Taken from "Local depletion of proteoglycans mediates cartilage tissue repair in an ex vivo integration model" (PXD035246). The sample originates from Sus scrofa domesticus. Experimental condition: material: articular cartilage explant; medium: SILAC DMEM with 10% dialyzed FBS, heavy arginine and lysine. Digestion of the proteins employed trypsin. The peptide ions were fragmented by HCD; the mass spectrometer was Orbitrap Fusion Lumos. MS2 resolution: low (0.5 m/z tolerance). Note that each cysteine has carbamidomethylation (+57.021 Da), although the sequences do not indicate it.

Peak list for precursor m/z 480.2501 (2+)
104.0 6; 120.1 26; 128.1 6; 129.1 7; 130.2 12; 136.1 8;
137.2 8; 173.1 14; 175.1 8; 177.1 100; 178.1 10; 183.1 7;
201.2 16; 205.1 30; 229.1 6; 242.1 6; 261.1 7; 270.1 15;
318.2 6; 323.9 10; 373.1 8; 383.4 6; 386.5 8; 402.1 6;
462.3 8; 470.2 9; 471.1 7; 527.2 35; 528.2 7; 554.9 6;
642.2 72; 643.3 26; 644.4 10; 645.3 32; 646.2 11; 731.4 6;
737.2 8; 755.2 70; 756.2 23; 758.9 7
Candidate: GFLDGSLDK[Label:13C(6)15N(2)] (high)
PTMs: a heavy SILAC label on K9; Molecular formula: C36[13C]6H66N8[15N]2O15; Calculated monoisotopic mass: 958.4851 Da; Share of listed intensity explained: 64%; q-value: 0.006; Measured neutral mass: 958.486 Da
Fragment matches: 177.1 a2 | 642.2 y6 | 755.2 y7 | 527.2 y5 | 205.1 b2 | 120.1 Imm-F | 643.3 y6 13C | 756.2 y7 13C | 270.1 y2 | 470.2 y4 | 737.2 y7-H2O | 528.2 y5 13C | 318.2 b3